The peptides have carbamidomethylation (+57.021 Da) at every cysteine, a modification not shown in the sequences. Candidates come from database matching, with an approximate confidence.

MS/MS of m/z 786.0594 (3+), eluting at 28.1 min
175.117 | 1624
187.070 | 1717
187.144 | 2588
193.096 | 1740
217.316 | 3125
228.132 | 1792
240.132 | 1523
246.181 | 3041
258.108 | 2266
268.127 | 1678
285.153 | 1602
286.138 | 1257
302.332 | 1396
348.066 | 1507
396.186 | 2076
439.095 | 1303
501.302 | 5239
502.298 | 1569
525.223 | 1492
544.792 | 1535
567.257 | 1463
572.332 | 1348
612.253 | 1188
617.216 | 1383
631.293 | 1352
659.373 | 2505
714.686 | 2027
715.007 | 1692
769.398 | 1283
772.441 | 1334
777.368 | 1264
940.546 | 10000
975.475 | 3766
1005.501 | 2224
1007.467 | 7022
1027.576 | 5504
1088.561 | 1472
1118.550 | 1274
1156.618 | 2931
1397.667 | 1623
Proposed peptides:
- TLKPEM[Oxidation]ENPPDAGRGDCIIVK	about even, 60%
Observed mass: 2355.156 Da
Labelled peaks:
175.117 | 1624 (n/a)
187.070 | 1717 (n/a)
187.144 | 2588 (a2)
193.096 | 1740 (n/a)
217.316 | 3125 (n/a)
228.132 | 1792 (n/a)
240.132 | 1523 (n/a)
246.181 | 3041 (y2)
258.108 | 2266 (n/a)
268.127 | 1678 (n/a)
285.153 | 1602 (n/a)
286.138 | 1257 (n/a)
302.332 | 1396 (n/a)
348.066 | 1507 (n/a)
396.186 | 2076 (n/a)
439.095 | 1303 (n/a)
501.302 | 5239 (n/a)
502.298 | 1569 (n/a)
525.223 | 1492 (n/a)
544.792 | 1535 (y10(2+))
567.257 | 1463 (n/a)
572.332 | 1348 (n/a)
612.253 | 1188 (n/a)
617.216 | 1383 (n/a)
631.293 | 1352 (n/a)
659.373 | 2505 (n/a)
714.686 | 2027 (y19(3+))
715.007 | 1692 (n/a)
769.398 | 1283 (n/a)
772.441 | 1334 (n/a)
777.368 | 1264 (n/a)
940.546 | 10000 (n/a)
975.475 | 3766 (y18-64(2+))
1005.501 | 2224 (n/a)
1007.467 | 7022 (y18(2+))
1027.576 | 5504 (n/a)
1088.561 | 1472 (n/a)
1118.550 | 1274 (n/a)
1156.618 | 2931 (n/a)
1397.667 | 1623 (n/a)
Another precursor seems to contribute: EGVQESPALSAPASVK/2 at m/z 785.41, with b2 (187.07); b3 (286.14); y5 (501.30); y7 (659.37); y10 (940.55); y11 (1027.58); y12 (1156.62)

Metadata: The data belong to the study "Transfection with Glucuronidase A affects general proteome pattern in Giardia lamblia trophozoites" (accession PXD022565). The sample material stems from Giardia duodenalis assemblage B. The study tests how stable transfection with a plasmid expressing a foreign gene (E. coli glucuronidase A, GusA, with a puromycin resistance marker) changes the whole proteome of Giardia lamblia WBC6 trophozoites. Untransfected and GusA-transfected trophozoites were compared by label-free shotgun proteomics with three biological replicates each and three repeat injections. The sample: strain: WBC6; material: trophozoites; genotype: wild type (untransfected); medium: modified TYI-S-33. Digest: trypsin. Data were collected with HCD fragmentation on Q Exactive HF.